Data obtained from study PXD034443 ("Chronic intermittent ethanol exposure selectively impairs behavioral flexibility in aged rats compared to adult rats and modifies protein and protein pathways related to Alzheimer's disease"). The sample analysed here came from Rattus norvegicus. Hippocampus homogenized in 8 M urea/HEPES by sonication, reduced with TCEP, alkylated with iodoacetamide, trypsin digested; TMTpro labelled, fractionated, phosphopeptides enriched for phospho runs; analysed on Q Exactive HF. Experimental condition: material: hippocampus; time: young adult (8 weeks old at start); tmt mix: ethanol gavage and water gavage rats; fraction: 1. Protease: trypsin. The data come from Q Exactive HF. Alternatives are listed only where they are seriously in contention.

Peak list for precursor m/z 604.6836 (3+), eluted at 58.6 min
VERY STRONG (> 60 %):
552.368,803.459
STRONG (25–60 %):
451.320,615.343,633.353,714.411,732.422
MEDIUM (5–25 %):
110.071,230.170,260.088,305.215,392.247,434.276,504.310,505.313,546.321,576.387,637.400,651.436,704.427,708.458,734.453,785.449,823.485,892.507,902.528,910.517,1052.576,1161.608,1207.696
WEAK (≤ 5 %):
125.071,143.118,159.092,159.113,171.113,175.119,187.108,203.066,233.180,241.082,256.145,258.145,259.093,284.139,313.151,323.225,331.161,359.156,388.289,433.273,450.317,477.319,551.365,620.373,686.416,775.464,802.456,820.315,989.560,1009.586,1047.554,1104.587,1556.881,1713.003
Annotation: int. VA-CO (143.118), int. SV-CO (159.113), int. VA (171.113), int. SV (187.108), int. SN(deam) (203.066), int. SVA (258.145), int. SN(deam)G (260.088), tag ion (305.215), int. VSN(deam)G (359.156), b1 (392.247), y1 (451.320), b3 (546.321), y2 (552.368), b4-H2O (615.343), b4 (633.353), y3 (651.436), a5 (704.427), y4 (708.458), b5-H2O (714.411), b5 (732.422), a6 (775.464), b6-H2O (785.449), b6 (803.459), y5 (823.485), y6-H2O (892.507), b7 (902.528), y6 (910.517), b8 (989.560), y7 (1009.586), b9 (1104.587), b10 (1161.608)
Putative peptide: (tmtpro)-SPGSVAVSN(deam)GVTK(tmtpro) (prob. 99%)
Molecular formula: C66[13C]14H136N16[15N]4O26
Calculated monoisotopic mass: 1811.0286 Da
Precursor mass error: +0.2 ppm
Matched intensity: 77%
Backbone bonds with an ion: 11 of 12
Organism: Rattus norvegicus
Neutral mass: 1811.029 Da
Residues whose order the peaks leave open: P2-G3